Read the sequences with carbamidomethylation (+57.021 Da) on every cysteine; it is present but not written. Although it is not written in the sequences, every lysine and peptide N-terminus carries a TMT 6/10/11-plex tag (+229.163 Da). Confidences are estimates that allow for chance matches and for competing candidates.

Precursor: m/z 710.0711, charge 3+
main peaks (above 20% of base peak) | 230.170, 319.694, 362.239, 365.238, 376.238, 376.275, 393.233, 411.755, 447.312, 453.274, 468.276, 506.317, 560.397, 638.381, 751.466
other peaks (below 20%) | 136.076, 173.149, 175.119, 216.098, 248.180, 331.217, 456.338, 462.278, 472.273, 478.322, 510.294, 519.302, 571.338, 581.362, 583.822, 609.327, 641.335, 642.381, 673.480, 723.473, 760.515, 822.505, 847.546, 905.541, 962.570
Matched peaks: 376.275 y1 +K, 447.312 y2 +A, 560.397 y3 +L, 673.480 y4 +L, 760.515 y5 +S, 847.546 y6 +S, 962.570 y7 +D, 331.217 b1 +T, 468.276 b2 +H, 581.362 b3 +L, 638.381 b4 +G, 319.694 b4++, 751.466 b5 +L, 376.238 b5++, 822.505 b6 +A, 411.755 b6++, 462.278 b7++ +T, 519.302 b8++ +N, 583.822 b9++ +E, 641.335 b10++ +D, 905.541 b7-H2O, 453.274 b7-H2O++, 510.294 b8-H2O++, 723.473 a5, 216.098 internal TN, 230.170 whole tag
Possible sequences:
* THLGLATNEDSSLLAK: almost certain, 99%
PTMs: only the fixed ones
Chemical formula: C87[13C]8H160N22[15N]2O30
Calculated mass: 2127.1941 Da
Matched intensity: 70%
Protein match: Palmitoyltransferase ZDHHC5 (ZDHHC5, Q9C0B5)
Neutral mass: 2127.191 Da
Stretches of unproven order: none

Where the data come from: The sample analysed here came from Homo sapiens. Recorded for this sample: material: lung tissue; clinical group: never-smoker lung adenocarcinoma without EGFR or ALK alteration; extract: tryptic peptides, high-pH reversed-phase fraction, global proteome; fraction: 22. Protease used: trypsin. Tandem mass spectra were obtained on Q Exactive by means of HCD fragmentation.